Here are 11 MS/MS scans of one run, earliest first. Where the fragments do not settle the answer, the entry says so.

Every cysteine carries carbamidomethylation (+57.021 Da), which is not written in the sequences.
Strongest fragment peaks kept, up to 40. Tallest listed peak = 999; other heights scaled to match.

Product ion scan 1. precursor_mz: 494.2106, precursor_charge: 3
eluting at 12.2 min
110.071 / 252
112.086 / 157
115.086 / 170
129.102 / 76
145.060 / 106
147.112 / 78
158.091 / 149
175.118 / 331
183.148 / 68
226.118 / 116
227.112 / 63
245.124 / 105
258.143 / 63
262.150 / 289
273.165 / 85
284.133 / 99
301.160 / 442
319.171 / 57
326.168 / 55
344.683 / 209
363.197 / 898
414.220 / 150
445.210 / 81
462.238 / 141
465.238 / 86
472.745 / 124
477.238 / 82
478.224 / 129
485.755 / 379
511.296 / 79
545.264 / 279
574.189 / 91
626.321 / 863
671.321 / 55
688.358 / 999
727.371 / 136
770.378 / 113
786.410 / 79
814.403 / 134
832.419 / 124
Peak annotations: 175.118 = y1 | 262.150 = y2 | 545.264 = y5 | 770.378 = y7 | 574.189 = b5 | 158.091 = y1-NH3 | 245.124 = y2-NH3 | 110.071 = immonium H | 112.086 = immonium R-NH3
Matches:
1) M[Oxidation]DNS[Dehydrated]QHPQPADSR (0.20)
2) M[Oxidation]D[Dehydrated]NSQHPQPADSR (0.20)
3) another sequence or form (0.60)
Too few site-determining ions to place the modification firmly.

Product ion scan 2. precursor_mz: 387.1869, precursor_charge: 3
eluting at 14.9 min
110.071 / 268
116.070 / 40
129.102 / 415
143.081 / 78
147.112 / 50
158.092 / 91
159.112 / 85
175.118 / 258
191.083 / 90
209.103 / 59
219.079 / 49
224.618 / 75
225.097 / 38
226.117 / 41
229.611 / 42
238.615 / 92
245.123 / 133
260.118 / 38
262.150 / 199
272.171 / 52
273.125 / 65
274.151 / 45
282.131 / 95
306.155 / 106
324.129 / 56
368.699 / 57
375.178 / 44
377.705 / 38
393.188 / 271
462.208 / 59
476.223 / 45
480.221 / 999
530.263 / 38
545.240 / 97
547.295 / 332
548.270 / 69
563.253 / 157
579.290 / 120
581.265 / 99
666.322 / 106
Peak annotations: 175.118 = y1 | 262.150 = y2 | 480.221 = y4 | 579.290 = y5 | 666.322 = y6 | 306.155 = b3 | 393.188 = b4 | 581.265 = b6 | 158.092 = y1-NH3 | 245.123 = y2-NH3 | 462.208 = y4-H2O | 375.178 = b4-H2O | 476.223 = b5-H2O | 238.615 = b5-H2O(2+) | 563.253 = b6-H2O | 282.131 = b6-H2O(2+) | 191.083 = int(SM-CO) | 209.103 = int(AH) | 219.079 = int(SM) | 225.097 = int(HS) | 110.071 = immonium H
Matches:
1) PAHSTSVSMSR (0.99)
Monoisotopic mass: 1158.5452 Da; Taxon: Homo sapiens; Stretches of unproven order: P1-H3, S8-M9

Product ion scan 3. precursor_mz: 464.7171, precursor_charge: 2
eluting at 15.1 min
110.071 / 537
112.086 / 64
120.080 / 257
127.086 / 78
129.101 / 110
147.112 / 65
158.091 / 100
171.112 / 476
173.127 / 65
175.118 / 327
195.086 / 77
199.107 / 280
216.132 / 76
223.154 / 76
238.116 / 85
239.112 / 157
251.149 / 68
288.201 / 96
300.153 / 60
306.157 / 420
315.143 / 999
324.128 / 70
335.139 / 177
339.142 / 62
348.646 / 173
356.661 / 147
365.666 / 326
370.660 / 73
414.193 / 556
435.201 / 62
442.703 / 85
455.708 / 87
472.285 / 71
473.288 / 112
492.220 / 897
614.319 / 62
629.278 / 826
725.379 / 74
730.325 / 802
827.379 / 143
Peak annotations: 175.118 = y1 | 306.157 = y2 | 435.201 = y3 | 492.220 = y4 | 629.278 = y5 | 315.143 = y5(2+) | 730.325 = y6 | 365.666 = y6(2+) | 827.379 = y7 | 414.193 = y7(2+) | 199.107 = b2 | 300.153 = b3 | 158.091 = y1-NH3 | 356.661 = y6-H2O(2+) | 171.112 = a2 | 455.708 = precursor-H2O(2+) | 195.086 = int(HG) | 239.112 = int(TH) | 324.128 = int(HGE) | 110.071 = immonium H | 112.086 = immonium R-NH3
Matches:
1) TPTHGEMR (0.99)
Monoisotopic mass: 927.4233 Da; Taxon: Homo sapiens; Stretches of unproven order: none

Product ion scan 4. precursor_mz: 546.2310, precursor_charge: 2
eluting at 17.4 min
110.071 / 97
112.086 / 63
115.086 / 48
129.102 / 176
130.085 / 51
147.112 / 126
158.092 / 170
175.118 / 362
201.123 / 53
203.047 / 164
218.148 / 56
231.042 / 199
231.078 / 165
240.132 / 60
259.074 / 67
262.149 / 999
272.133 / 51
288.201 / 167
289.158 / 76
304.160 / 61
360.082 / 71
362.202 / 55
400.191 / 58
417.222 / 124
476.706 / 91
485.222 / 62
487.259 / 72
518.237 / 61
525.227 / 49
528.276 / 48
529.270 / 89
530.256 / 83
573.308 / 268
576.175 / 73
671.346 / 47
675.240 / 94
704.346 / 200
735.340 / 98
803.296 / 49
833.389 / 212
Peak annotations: 175.118 = y1 | 289.158 = y3 | 417.222 = y4 | 573.308 = y6 | 704.346 = y7 | 833.389 = y8 | 259.074 = b2 | 576.175 = b5 | 675.240 = b6 | 803.296 = b7 | 158.092 = y1-NH3 | 272.133 = y3-NH3 | 400.191 = y4-NH3 | 231.078 = a2 | 112.086 = immonium R-NH3
Matches:
1) M[Oxidation]E[Dehydrated]EMGVQGGR (0.90)
Monoisotopic mass: 1090.4536 Da; Taxon: Homo sapiens; Stretches of unproven order: M1-E2

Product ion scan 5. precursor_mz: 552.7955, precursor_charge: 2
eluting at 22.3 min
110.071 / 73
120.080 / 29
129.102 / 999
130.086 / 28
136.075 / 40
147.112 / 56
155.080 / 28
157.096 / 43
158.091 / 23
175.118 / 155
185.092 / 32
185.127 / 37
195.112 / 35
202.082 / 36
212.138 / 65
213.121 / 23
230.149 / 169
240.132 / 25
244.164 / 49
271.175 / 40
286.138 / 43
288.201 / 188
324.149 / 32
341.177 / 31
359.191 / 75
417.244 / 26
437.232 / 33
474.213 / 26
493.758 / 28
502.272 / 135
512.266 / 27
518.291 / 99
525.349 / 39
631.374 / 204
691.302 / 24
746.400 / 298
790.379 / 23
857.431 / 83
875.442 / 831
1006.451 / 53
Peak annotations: 175.118 = y1 | 288.201 = y2 | 417.244 = y3 | 518.291 = y4 | 631.374 = y5 | 746.400 = y6 | 875.442 = y7 | 502.272 = y8(2+) | 230.149 = b2 | 359.191 = b3 | 474.213 = b4 | 158.091 = y1-NH3 | 271.175 = y2-NH3 | 857.431 = y7-H2O | 493.758 = y8-NH3(2+) | 212.138 = b2-H2O | 213.121 = b2-NH3 | 341.177 = b3-H2O
Matches:
1) TKEDLTEIR (0.99)
Monoisotopic mass: 1103.5823 Da; Stretches of unproven order: none

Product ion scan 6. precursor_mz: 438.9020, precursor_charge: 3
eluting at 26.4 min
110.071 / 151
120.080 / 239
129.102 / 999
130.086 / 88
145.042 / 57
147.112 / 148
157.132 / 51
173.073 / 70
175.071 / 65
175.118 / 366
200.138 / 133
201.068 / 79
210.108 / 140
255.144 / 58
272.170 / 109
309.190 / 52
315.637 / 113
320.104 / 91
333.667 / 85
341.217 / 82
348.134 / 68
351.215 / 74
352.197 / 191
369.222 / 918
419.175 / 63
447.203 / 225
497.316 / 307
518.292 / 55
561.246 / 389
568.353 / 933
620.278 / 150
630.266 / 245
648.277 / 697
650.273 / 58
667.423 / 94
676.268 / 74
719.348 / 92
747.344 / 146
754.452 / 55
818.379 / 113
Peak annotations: -
Matches: no reliable match

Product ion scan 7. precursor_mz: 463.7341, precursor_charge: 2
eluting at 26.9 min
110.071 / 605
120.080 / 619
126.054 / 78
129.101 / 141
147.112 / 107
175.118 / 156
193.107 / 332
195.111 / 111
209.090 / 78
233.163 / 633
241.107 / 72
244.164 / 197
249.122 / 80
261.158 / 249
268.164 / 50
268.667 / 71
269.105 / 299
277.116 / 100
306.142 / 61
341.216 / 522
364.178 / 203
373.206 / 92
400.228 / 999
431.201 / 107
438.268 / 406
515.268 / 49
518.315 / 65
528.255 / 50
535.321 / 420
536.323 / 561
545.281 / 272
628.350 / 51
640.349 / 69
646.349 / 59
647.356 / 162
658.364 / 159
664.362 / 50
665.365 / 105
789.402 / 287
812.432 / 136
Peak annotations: 175.118 = y1 | 545.281 = y5 | 658.364 = y6 | 789.402 = y7 | 269.105 = b2 | 431.201 = y4-NH3 | 528.255 = y5-NH3 | 640.349 = y6-H2O | 364.178 = b3-H2O | 241.107 = a2 | 110.071 = immonium H | 120.080 = immonium F
Matches:
1) HMLPS[Dehydrated]GFR (0.85)
2) another sequence or form (0.15)
Monoisotopic mass: 925.4592 Da; Taxon: Homo sapiens; Stretches of unproven order: P4-F7

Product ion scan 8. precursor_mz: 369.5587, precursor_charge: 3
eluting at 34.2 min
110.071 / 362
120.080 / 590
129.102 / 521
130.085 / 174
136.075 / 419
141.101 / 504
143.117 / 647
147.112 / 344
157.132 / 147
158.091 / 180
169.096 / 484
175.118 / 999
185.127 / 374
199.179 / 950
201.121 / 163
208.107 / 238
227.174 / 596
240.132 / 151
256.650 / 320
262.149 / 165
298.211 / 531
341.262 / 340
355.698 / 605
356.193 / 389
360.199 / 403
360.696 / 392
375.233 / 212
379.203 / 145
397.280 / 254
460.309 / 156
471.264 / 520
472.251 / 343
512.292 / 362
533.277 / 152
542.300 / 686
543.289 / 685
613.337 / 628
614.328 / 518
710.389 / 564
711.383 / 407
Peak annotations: 175.118 = y1 | 471.264 = y4 | 542.300 = y5 | 613.337 = y6 | 710.389 = y7 | 355.698 = y7(2+) | 227.174 = b2 | 298.211 = b3 | 397.280 = b4 | 158.091 = y1-NH3 | 199.179 = a2 | 240.132 = int(PAA)
Matches:
1) LLAVPAANT[Dehydrated]VR (0.60)
2) another sequence or form (0.40)

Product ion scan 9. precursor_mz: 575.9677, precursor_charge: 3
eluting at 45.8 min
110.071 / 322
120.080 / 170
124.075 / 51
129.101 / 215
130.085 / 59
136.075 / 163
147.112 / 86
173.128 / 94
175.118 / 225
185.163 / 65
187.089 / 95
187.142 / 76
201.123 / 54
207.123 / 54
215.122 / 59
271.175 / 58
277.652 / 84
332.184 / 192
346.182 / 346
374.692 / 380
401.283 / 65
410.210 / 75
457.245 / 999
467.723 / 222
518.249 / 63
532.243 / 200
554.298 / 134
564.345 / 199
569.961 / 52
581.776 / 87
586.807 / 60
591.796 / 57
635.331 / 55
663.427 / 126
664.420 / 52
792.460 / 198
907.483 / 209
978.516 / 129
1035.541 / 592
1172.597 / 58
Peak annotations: 175.118 = y1 | 401.283 = y3 | 564.345 = y4 | 792.460 = y6 | 907.483 = y7 | 978.516 = y8 | 1035.541 = y9 | 1172.597 = y10 | 586.807 = y10(2+) | 635.331 = y11(2+) | 457.245 = b4 | 554.298 = b5 | 346.182 = b6(2+) | 374.692 = b7(2+) | 410.210 = b8(2+) | 467.723 = b9(2+) | 532.243 = b10(2+) | 581.776 = b11(2+) | 271.175 = y2-NH3 | 569.961 = precursor-H2O(3+) | 110.071 = immonium H | 136.075 = immonium Y
Matches:
1) M[Oxidation]LT[Dehydrated]LPHGADEVYILR (0.85)
2) another sequence or form (0.15)
Monoisotopic mass: 1724.8920 Da; Taxon: Homo sapiens; Stretches of unproven order: M1-L4

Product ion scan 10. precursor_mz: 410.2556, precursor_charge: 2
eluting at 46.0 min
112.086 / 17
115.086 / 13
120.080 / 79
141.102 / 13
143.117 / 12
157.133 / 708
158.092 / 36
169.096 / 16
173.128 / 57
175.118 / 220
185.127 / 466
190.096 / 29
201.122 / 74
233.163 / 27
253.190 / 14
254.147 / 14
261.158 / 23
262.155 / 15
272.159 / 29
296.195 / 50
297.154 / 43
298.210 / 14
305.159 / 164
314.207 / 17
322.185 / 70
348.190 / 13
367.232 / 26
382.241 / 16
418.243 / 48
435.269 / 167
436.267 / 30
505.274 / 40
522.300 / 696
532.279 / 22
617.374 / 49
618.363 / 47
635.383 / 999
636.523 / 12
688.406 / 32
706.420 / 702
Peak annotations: 175.118 = y1 | 322.185 = y2 | 435.269 = y3 | 522.300 = y4 | 635.383 = y5 | 706.420 = y6 | 185.127 = b2 | 298.210 = b3 | 158.092 = y1-NH3 | 305.159 = y2-NH3 | 418.243 = y3-NH3 | 505.274 = y4-NH3 | 617.374 = y5-H2O | 618.363 = y5-NH3 | 688.406 = y6-H2O | 367.232 = b4-H2O | 157.133 = a2 | 173.128 = int(LS-CO) | 201.122 = int(LS) | 233.163 = int(LF-CO) | 254.147 = int(ALS-H2O) | 261.158 = int(LF) | 272.159 = int(ALS) | 296.195 = int(LSL-H2O) | 314.207 = int(LSL) | 348.190 = int(SLF) | 112.086 = immonium R-NH3 | 120.080 = immonium F
Matches:
1) LALSLFR (0.99)
Monoisotopic mass: 818.5014 Da; Taxon: Homo sapiens; Stretches of unproven order: none

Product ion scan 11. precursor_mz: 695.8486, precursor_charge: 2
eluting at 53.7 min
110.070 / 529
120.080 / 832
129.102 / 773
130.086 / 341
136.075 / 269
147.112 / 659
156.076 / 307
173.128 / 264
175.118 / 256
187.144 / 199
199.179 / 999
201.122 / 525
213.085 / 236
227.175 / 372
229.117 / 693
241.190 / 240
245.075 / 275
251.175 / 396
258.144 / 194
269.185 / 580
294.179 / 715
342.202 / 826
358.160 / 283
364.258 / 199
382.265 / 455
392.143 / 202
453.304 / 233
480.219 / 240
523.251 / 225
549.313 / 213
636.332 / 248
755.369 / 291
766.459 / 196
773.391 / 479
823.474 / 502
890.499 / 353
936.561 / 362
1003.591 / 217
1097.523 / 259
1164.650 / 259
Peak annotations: 147.112 = y1 | 294.179 = y2 | 523.251 = y4 | 636.332 = y5 | 773.391 = y6 | 229.117 = b2 | 358.160 = b3 | 755.369 = b6 | 1097.523 = b9 | 129.102 = y1-H2O | 130.086 = y1-NH3 | 201.122 = a2 | 392.143 = int(DEF) | 480.219 = int(HIND) | 110.070 = immonium H | 120.080 = immonium F
Matches:
1) IDEFLHINDFK (0.99)
Monoisotopic mass: 1389.6929 Da; Taxon: Homo sapiens; Stretches of unproven order: I1-D2, F4-L5, N8-D9

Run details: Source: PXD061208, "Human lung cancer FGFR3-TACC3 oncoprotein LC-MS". The sample material stems from Homo sapiens. The study looks for interaction partners that may mediate oncogenesis driven by the FGFR3-TACC3 fusion in lung cancer. FLAG immunoprecipitates from A549 cells expressing FGFR3 or one of two FGFR3-TACC3 fusion variants (FTS, FTL) were analysed by label-free quantitative proteomics. The sample: strain: A549; material: cell lysate immunoprecipitate; extract: anti-FLAG immunoprecipitation. Proteins were proteolysed with trypsin. Instrument: Orbitrap Exploris 480 (fragmentation by HCD).